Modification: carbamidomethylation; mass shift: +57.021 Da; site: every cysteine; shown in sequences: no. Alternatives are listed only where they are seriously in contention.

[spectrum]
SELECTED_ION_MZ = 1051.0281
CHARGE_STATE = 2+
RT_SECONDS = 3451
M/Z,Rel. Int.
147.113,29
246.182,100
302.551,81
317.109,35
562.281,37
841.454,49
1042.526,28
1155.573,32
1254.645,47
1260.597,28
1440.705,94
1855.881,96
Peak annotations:
  246.182 y2
  1855.881 b17
  1440.705 b13
  841.454 b7
  1254.645 b11
  562.281 y5
  317.109 SND internal
  1155.573 b10
  147.113 y1
  1042.526 precursor-17^2+
  1260.597 y12
Matches:
#1 SREQLQVGQEVGEVSNDVK	0.90
Mods: none | Monoisotopic mass: 2100.0447 Da | Bonds covered: 7 of 18 | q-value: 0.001 | Protein match: Uncharacterized protein (KK1_003853, A0A151SS48) | Position in protein: 521-539 | Species: Cajanus cajan | Residues the ladder does not order: S1-V7, G8-E10, G12-E13, S15-D17

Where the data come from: Organism of origin: Cajanus cajan. Leaf proteomes of pod borer susceptible Cajanus cajan and resistant wild relative Cajanus platycarpus are compared after Helicoverpa armigera herbivory. The design likely includes control and herbivore-fed leaves at time points such as 96 h. Recorded for this sample: material: leaf. Protease for the digest: trypsin. The data come from Q Exactive HF.